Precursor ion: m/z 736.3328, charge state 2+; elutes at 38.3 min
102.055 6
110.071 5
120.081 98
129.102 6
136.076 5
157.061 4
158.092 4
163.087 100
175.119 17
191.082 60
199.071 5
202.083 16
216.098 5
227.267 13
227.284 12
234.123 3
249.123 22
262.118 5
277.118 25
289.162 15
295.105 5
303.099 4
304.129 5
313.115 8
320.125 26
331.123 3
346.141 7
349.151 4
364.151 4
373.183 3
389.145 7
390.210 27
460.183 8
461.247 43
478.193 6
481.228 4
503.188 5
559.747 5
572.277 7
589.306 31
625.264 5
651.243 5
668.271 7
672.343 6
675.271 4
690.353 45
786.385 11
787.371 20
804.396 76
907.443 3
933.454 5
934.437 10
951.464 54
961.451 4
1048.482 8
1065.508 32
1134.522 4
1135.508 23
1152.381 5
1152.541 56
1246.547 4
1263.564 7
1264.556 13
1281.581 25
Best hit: (carb)-FESNFNTQATNR, high, 85%
PTMs: carbamylation on the N-terminus
Order not fixed by the main ion series: none
Marked peaks: 102.055 immonium E, 120.081 immonium F, 158.092 y1-NH3+, 163.087 a1+, 175.119 y1+, 191.082 b1+, 202.083 int. SN, 216.098 int. NT, 234.123 int. NF-CO, 262.118 int. NF, 289.162 y2+, 313.115 int. ESN-H2O, 320.125 b2+, 331.123 int. ESN, 349.151 int. SNF, 373.183 y3-NH3+, 389.145 b3-H2O+, 390.210 y3+, 461.247 y4+, 478.193 int. ESNF, 503.188 b4-H2O+, 572.277 y5-NH3+, 589.306 y5+, 651.243 b5-NH3+, 668.271 b5+, 672.343 y6-H2O+, 690.353 y6+, 786.385 y7-H2O+, 787.371 y7-NH3+, 804.396 y7+, 933.454 y8-H2O+, 934.437 y8-NH3+, 951.464 y8+, 1048.482 y9-NH3+, 1065.508 y9+, 1134.522 y10-H2O+, 1135.508 y10-NH3+, 1152.541 y10+, 1263.564 y11-H2O+, 1264.556 y11-NH3+, 1281.581 y11+

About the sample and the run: Cleaved with trypsin. Fragmented by HCD.